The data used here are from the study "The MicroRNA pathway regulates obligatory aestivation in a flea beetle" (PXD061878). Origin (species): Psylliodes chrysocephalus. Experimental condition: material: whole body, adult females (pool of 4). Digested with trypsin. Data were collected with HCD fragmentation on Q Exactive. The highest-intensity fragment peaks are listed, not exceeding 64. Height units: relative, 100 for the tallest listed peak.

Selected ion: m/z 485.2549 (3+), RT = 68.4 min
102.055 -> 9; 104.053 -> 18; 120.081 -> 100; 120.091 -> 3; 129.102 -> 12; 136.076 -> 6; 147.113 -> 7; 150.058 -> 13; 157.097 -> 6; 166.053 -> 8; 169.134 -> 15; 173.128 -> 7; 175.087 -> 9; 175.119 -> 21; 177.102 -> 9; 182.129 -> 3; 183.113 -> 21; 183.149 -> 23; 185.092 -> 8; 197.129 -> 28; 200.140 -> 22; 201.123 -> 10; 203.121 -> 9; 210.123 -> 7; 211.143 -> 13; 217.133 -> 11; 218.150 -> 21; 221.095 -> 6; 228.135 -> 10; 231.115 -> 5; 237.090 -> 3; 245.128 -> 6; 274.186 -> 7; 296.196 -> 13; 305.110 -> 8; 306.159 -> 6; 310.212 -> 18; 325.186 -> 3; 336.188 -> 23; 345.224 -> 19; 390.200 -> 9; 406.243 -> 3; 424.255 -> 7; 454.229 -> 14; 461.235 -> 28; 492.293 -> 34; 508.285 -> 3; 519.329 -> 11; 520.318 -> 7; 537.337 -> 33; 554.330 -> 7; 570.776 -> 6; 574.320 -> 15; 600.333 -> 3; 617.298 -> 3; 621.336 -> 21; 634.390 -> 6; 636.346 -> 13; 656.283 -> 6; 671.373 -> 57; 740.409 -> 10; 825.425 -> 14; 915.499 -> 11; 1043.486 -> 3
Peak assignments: 175.119 [y1], 274.186 [y2], 345.224 [y3], 492.293 [y4], 621.336 [y5], 825.425 [y7], 570.776 [y10 2+], 201.123 [b2], 183.113 [b2-H2O], 296.196 [b3-H2O], 173.128 [a2], 102.055 [immonium E], 104.053 [immonium M], 120.081 [immonium F]
Proposed sequence: VTIPSMGFEFAVR (0.99)
Elemental formula: C67H104N16O18S
Monoisotopic mass: 1452.7435 Da
Precursor mass error: -0.4 ppm
Explained intensity: 34%
Backbone bonds with an ion: 8 of 12
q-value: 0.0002
From protein: FYVE-type domain-containing protein (PSYICH_LOCUS6084, A0A9P0CK12)
Taxon: Psylliodes chrysocephalus
Observed mass: 1452.743 Da
Residues whose order the peaks leave open: V1-T2, P4-M6, G7-F8
Apparently also in the isolation window: QVPVLPFPLAGDAK, 3+, precursor 484.61. Ions: 147.113 [y1], 218.150 [y2], 228.135 [b2], 325.186 [b3], 390.200 [y4], 424.255 [b4], 461.235 [y5], 537.337 [b5], 574.320 [y6], 634.390 [b6], 671.373 [y7], 915.499 [y9]